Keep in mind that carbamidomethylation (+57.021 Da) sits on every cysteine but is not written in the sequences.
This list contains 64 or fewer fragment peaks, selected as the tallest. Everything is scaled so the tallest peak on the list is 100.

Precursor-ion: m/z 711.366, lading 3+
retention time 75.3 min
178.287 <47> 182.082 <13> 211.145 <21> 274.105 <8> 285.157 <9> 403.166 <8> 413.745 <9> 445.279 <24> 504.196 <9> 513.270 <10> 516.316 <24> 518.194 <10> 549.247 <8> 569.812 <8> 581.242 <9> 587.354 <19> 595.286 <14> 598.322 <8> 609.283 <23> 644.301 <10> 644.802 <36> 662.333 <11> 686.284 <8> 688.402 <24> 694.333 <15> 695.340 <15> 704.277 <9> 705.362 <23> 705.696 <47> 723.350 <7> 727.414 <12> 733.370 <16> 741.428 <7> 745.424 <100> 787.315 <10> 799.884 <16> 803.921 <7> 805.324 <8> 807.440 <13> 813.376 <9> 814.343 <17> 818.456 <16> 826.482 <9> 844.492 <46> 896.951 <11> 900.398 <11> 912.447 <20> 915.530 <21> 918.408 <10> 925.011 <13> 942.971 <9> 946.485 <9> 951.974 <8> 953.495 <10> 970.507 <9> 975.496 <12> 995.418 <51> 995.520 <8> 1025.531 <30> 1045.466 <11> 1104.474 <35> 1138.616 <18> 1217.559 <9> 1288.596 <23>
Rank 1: unidentified

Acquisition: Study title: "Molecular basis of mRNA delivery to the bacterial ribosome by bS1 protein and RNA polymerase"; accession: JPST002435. The material is from Escherichia coli. The proteins underwent trypsin digestion. Tandem mass spectra were obtained on Orbitrap Fusion Lumos by means of HCD fragmentation.